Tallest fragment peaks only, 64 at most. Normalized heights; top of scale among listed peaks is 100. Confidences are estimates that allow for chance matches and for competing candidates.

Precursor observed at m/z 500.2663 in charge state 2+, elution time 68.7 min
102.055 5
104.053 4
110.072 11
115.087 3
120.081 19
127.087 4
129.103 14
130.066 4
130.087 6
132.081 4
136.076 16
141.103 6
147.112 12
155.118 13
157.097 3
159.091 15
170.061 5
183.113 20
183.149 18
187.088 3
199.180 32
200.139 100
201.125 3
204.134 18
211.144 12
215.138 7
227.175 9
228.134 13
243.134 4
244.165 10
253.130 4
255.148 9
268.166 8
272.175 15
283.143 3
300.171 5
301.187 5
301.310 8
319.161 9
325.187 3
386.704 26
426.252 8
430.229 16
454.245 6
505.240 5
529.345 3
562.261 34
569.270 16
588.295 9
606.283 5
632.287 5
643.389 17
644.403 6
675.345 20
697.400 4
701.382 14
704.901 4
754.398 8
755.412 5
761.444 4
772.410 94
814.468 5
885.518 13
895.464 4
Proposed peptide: NLPLGWDGK 0.99
Modified residues: none; Elemental formula: C46H70N12O13; Monoisotopic mass: 998.5185 Da; Precursor mass error: -0.5 ppm; Backbone bonds with an ion: 7 of 8; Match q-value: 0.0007; Source protein: Splicing factor 3A subunit 3 (Sf3a3, Q9D554); Protein positions: 382-390; Measured neutral mass: 998.518 Da; Order not fixed by the main ion series: N1-L2
Peak assignments: 147.11 = y1; 204.13 = y2; 319.16 = y3; 505.24 = y4; 562.26 = y5; 675.35 = y6; 386.70 = y7^2+; 228.13 = b2; 325.19 = b3; 129.10 = y1-H2O; 130.09 = y1-NH3; 200.14 = a2; 183.15 = int. LP-CO; 211.14 = int. LP; 268.17 = int. PLG; 454.25 = int. PLGW; 569.27 = int. PLGWD; 159.09 = imm. W

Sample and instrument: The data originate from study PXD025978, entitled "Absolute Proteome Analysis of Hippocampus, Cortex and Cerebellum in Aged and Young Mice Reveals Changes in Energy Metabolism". Taxon: Mus musculus. The sample: strain: C57BL/10J; extract: SDS lysate, MED FASP LysC and trypsin digest. Enzymatic digestion was performed using trypsin. Peptides were fragmented with HCD and the spectra were recorded on Q Exactive HF.